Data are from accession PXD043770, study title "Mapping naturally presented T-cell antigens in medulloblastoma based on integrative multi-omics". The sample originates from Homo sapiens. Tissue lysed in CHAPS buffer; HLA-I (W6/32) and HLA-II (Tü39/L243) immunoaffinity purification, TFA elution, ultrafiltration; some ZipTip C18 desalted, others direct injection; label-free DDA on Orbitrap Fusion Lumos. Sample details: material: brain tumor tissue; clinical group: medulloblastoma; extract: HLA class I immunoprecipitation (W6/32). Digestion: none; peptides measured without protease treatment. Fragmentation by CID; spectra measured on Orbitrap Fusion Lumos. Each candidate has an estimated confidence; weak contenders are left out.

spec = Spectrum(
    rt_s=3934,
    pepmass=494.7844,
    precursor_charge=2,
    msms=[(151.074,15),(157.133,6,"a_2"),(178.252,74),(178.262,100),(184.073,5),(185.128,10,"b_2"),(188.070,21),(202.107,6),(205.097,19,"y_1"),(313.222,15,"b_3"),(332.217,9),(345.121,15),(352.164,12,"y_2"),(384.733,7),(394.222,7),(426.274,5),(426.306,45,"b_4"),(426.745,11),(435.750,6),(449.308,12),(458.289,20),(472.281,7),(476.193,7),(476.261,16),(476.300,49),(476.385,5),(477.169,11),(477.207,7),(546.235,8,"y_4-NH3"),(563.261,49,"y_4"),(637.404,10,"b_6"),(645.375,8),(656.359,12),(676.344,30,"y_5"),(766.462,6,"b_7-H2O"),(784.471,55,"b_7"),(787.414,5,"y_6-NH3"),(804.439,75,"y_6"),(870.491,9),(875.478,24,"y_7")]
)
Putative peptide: IAKIPNFW
Confidence: very strong, 99%
Also possible: none
Mods: none | Monoisotopic mass: 987.5542 Da | Precursor mass error: +0.1 ppm | Bonds covered: 6 of 7 | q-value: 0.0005 | Protein: Protein SET (SET, Q01105) | Protein positions: 88-95 | Species: Homo sapiens